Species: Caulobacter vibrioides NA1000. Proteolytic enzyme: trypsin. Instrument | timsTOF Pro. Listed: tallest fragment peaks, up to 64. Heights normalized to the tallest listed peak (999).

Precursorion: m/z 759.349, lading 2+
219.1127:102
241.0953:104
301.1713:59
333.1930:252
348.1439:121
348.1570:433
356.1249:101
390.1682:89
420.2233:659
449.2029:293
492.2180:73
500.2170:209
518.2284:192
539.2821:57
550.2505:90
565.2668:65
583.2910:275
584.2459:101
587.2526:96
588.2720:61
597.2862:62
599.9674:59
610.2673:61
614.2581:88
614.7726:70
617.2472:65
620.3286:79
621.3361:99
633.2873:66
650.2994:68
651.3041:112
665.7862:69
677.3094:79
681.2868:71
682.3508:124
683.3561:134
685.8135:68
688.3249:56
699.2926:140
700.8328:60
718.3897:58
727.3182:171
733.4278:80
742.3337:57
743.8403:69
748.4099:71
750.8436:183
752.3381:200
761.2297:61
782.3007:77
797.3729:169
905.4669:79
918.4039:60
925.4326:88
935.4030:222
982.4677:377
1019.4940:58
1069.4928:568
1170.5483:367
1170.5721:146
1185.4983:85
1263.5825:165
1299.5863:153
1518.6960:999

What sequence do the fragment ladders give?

The uncharged mass of the precursor at m/z 759.349 (2+) is 1516.683 Da.

Here is the y series, read from the C-terminus and starting from water plus a proton (19.018):
y2 333.1930: +314.1752 = a mass that would fit K + W
y3 420.2233: +87.0303 = S
y4 583.2910: +163.0677 = Y
y5 682.3508: +99.0598 = V
y6 797.3729: +115.0221 = D
y7 925.4326: +128.0597 = Q
y8 982.4677: +57.0351 = G
y9 1069.4928: +87.0251 = S
y10 1170.5483: +101.0555 = T
y11 1299.5863: +129.0380 = E
Remaining mass between the last y ion and MH+: 218.10 = a mass that would fit A + F

b ions in order from the N-terminus, measured from a proton (1.007):
b2 219.1127: +218.1054 = a mass that would fit A + F
b3 348.1570: +129.0443 = E
b4 449.2029: +101.0459 = T
b 935.4030: +486.2001 = residues not identified by this step
b 1185.4983: +250.0953 = a mass that would fit S + Y
The whole peptide (MH+ - H2O) lies 314.18 above the last b ion, matching a mass that would fit K + W

Partial sequence: <gap 218.1054>ETSGQDVYS<gap 314.1752>.

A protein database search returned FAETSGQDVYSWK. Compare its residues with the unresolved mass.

218.1054: FA, 218.106 by calculation
314.1752: WK, 314.174 by calculation
Calculated mass 1516.683 Da; observed 1516.683 Da.

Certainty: 99%
Annotated peaks:
219.1127 → b2
333.1930 → y2
348.1570 → b3
420.2233 → y3
449.2029 → b4
518.2284 → b5-H2O
565.2668 → y4-H2O
583.2910 → y4
650.2994 → y11^2
677.3094 → y12-NH3^2
682.3508 → y5
685.8135 → y12^2
750.8436 → parent-NH3^2
797.3729 → y6
925.4326 → y7
935.4030 → b9
982.4677 → y8
1069.4928 → y9
1170.5483 → y10
1185.4983 → b11
1299.5863 → y11